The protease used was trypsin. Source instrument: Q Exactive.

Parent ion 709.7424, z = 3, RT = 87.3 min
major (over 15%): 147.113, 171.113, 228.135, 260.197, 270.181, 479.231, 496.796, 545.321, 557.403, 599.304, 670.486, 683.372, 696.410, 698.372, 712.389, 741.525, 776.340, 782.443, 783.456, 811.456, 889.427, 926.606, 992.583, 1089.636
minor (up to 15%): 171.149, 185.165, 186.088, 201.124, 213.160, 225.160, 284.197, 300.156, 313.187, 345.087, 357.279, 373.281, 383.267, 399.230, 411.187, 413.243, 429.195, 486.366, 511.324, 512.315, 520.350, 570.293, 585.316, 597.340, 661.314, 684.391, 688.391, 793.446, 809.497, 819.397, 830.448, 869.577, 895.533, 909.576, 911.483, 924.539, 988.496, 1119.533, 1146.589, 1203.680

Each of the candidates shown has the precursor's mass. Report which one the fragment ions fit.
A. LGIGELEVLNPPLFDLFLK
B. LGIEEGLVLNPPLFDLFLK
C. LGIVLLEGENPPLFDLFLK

It's B: LGIEEGLVLNPPLFDLFLK. Matching the b and y ions to the spectrum gives 15 for A, 17 for B and 14 for C.

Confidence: 0.98
Explained peaks: 147.113: y1; 260.197: y2; 520.350: y4; 782.443: y6; 895.533: y7; 992.583: y8; 496.796: y8 2+; 1089.636: y9; 545.321: y9 2+; 1203.680: y10; 171.113: b2; 284.197: b3; 413.243: b4; 599.304: b6; 712.389: b7; 811.456: b8; 924.539: b9; 684.391: a7; 783.456: a8; 185.165: int LV-CO; 213.160: int LV; 228.135: int LN; 270.181: int GLV; 300.156: int GIE; 383.267: int GLVL; 399.230: int EGLV; 429.195: int GIEE; 570.293: int PPLFD; 683.372: int PPLFDL